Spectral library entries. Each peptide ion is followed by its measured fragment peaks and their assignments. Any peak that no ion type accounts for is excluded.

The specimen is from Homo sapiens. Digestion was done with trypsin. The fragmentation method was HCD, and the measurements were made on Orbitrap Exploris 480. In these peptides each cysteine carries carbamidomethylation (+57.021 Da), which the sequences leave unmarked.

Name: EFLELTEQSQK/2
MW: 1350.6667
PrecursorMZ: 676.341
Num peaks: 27
120.081 365 Imm-F
129.102 218 y(1)-H2O
130.086 88 y(1)-NH3
147.113 180 y(1)
197.129 81 int LT-H2O
215.139 239 int LT
243.134 480 int LE
249.123 933 a(2)
258.145 83 y(2)-NH3
259.108 197 b(2)-H2O
275.172 71 y(2)
277.118 630 b(2)
362.204 288 y(3)
372.193 315 b(3)-H2O
390.202 169 b(3)
472.249 84 y(4)-H2O
473.235 142 y(4)-NH3
490.261 222 y(4)
501.235 108 b(4)-H2O
601.289 87 y(5)-H2O
619.304 272 y(5)
720.352 999 y(6)
815.426 79 y(7)-H2O
833.435 964 y(7)
944.466 237 y(8)-H2O
962.478 867 y(8)
1075.561 525 y(9)
How sure: confident

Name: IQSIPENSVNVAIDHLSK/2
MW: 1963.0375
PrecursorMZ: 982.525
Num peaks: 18
198.088 82 int QS-H2O
216.098 167 int QS
225.123 75 b(2)-NH3
242.150 601 b(2)
311.172 648 b(3)-H2O
329.183 457 b(3)
424.256 163 b(4)-H2O
484.288 77 y(4)
599.315 76 y(5)
761.897 211 y(14)^2
783.439 142 y(7)
996.549 123 y(9)
1182.648 71 y(11)
1296.690 71 y(12)
1504.773 92 y(14)-H2O
1505.771 150 y(14)-NH3
1522.786 999 y(14)
1722.904 88 y(16)
How sure: confident

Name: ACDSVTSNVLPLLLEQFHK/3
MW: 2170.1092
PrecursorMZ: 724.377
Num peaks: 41
120.081 119 Imm-F
129.102 37 y(1)-H2O
133.043 36 Imm-C(cam)
147.113 62 y(1)
183.149 70 int LP-CO
202.082 82 int SN
203.066 27 int DS
204.080 122 a(2)
211.144 92 int LP
214.119 29 int NV
232.075 207 b(2)
276.065 66 int CD
284.172 45 y(2)
301.151 68 int SNV
303.129 66 int TSN
324.228 51 int LPL
345.086 28 int CDS-H2O
347.102 75 b(3)
363.096 33 int CDS
402.198 116 int VTSN
416.123 64 b(4)-H2O
431.240 39 y(3)
434.134 47 b(4)
559.298 53 y(4)
562.826 102 y(9)^2
619.369 34 y(10)^2
688.340 85 y(5)
694.410 29 int PLLLEQ
801.424 140 y(6)
817.313 43 b(8)-H2O
835.324 49 b(8)
914.509 137 y(7)
916.381 34 b(9)-H2O
934.393 79 b(9)
1027.594 68 y(8)
1106.635 57 y(9)-H2O
1124.645 999 y(9)
1237.729 217 y(10)
1336.798 40 y(11)
1450.836 32 y(12)
1537.872 33 y(13)
How sure: confident

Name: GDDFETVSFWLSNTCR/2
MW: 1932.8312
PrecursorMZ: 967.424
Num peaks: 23
120.081 317 Imm-F
159.092 82 Imm-W
173.056 50 b(2)
175.119 198 y(1)
235.108 75 int SF
263.103 71 int DF
277.119 91 int FE
288.083 239 b(3)
407.156 82 a(4)
435.151 52 b(4)
550.241 83 y(4)
564.188 49 b(5)
637.273 305 y(5)
647.229 72 b(6)-H2O
665.240 50 b(6)
746.300 63 b(7)-H2O
750.357 272 y(6)
936.435 458 y(7)
1083.504 314 y(8)
1170.537 999 y(9)
1269.604 308 y(10)
1370.654 317 y(11)
1499.696 131 y(12)
How sure: confident